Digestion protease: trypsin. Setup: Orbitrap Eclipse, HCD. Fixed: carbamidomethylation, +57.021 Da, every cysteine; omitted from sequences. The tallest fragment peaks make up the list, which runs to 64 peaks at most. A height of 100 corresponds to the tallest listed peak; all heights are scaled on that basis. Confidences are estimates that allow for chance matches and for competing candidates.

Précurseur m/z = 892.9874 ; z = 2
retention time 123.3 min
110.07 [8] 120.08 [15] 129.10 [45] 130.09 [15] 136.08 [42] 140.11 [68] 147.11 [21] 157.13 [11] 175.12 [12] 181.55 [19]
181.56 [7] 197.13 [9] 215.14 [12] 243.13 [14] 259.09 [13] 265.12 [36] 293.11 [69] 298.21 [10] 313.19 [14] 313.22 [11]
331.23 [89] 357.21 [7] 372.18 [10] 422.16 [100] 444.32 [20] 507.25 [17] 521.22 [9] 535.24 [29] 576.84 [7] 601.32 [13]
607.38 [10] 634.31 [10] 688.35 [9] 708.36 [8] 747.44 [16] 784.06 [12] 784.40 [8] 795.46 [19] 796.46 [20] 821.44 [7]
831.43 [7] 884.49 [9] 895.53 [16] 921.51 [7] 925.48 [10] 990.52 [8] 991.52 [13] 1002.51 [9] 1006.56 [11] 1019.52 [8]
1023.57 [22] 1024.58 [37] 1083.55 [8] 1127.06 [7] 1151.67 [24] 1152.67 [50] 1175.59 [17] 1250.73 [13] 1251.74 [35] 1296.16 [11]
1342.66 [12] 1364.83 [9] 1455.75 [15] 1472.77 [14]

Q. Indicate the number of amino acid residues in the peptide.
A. Number of residues: 14.

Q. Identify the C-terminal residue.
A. Residue: lysine (K).

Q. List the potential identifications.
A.
  YEEIVKEVSTYIK(prop)K: probable, 90%

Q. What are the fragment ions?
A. [(147.11, "y1"), (331.23, "y2"), (444.32, "y3"), (607.38, "y4"), (795.46, "y6"), (1023.57, "y8"), (1151.67, "y9"), (1250.73, "y10"), (293.11, "b2"), (422.16, "b3"), (535.24, "b4"), (634.31, "b5"), (990.52, "b8"), (129.10, "y1-H2O"), (130.09, "y1-NH3"), (313.22, "y2-H2O"), (265.12, "a2"), (507.25, "a4"), (215.14, "int. EI-CO"), (243.13, "int. EI"), (259.09, "int. EE"), (298.21, "int. IK(prop)"), (357.21, "int. VKE"), (372.18, "int. EEI"), (136.08, "imm. Y"), (796.46, "y6 iso1")]

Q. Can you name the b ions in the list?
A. b2, b3, b4, b5 and b8.